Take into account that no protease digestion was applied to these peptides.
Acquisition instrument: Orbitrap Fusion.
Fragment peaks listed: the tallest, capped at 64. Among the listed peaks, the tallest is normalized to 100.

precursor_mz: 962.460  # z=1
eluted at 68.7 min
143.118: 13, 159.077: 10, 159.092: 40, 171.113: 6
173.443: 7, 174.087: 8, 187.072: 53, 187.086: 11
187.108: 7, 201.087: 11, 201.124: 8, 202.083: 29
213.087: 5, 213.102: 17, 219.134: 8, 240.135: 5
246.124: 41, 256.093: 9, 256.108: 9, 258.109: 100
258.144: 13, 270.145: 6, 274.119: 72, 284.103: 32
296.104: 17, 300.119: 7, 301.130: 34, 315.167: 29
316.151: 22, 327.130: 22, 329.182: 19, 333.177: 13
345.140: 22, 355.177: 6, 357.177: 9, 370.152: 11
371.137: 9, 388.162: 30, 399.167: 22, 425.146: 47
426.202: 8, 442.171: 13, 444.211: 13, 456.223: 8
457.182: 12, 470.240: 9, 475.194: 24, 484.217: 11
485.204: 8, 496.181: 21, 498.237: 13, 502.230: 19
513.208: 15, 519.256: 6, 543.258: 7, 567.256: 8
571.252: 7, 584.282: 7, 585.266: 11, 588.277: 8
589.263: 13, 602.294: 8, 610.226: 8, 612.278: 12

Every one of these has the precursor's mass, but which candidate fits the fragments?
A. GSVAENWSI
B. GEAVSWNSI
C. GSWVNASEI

The peptide is GEAVSWNSI (B).

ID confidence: 0.99
Fragment matches:
258.109 b3
187.072 b2
159.092 imm(W)
388.162 int. SWN
315.167 y3-H2O
475.194 int. SWNS
329.182 a4
502.230 y4-NH3
333.177 y3
258.144 int. AVS
589.263 y5-NH3
444.211 b5
612.278 b6-H2O
370.152 int. SWN-H2O
159.077 a2
357.177 b4
201.124 y2-H2O
588.277 y5-H2O
426.202 b5-H2O
219.134 y2
519.256 y4
240.135 int. AVS-H2O